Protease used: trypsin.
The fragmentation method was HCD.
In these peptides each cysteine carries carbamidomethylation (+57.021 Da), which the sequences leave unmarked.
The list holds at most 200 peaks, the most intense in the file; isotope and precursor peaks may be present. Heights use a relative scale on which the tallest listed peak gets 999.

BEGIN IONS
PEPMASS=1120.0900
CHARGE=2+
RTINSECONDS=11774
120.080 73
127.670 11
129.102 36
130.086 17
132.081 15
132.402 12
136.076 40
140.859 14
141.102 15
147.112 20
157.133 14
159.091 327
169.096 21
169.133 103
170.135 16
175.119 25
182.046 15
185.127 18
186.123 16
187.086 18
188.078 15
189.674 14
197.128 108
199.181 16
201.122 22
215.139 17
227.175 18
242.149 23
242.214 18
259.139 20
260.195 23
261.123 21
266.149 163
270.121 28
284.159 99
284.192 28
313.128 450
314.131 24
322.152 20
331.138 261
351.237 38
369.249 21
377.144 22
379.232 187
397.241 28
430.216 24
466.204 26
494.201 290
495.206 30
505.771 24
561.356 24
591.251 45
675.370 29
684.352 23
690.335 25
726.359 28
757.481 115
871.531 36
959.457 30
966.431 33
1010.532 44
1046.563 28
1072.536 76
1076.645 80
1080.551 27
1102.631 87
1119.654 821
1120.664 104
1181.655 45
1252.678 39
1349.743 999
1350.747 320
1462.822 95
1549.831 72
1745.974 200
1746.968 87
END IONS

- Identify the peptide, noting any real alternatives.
  (carb)-TWYPVSIPAFYNPVTSLLK, probability 99%

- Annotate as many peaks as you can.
  F immonium at 120.080, y1-H2O at 129.102, y1-NH3 at 130.086, Y immonium at 136.076, PA-CO internal at 141.102, y1 at 147.112, W immonium at 159.091, PA internal at 169.096, PV-CO internal at 169.133, PV-CO internal 13C at 170.135, PV internal at 197.128, LL-CO internal at 199.181, SI internal at 201.122, LL internal at 227.175, y2 at 260.195, YP internal at 261.123, PVS-H2O internal at 266.149, PVS internal at 284.159, b2-H2O at 313.128, b2-H2O 13C at 314.131, b2 at 331.138, PVSI internal at 397.241, a3 at 466.204, b3 at 494.201, b3 13C at 495.206, y5 at 561.356, b4 at 591.251, y12++ at 675.370, b5 at 690.335, y7 at 757.481, y8 at 871.531, y10 at 1181.655, y11 at 1252.678, y12 at 1349.743, y12 13C at 1350.747, y13 at 1462.822, y14 at 1549.831, y16 at 1745.974, y16 13C at 1746.968

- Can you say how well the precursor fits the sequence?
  -3.1 ppm, based on a calculated m/z of 1120.0935.

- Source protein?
  Ribosome biogenesis protein BMS1 homolog (BMS1, Q14692), residues 1100 to 1118.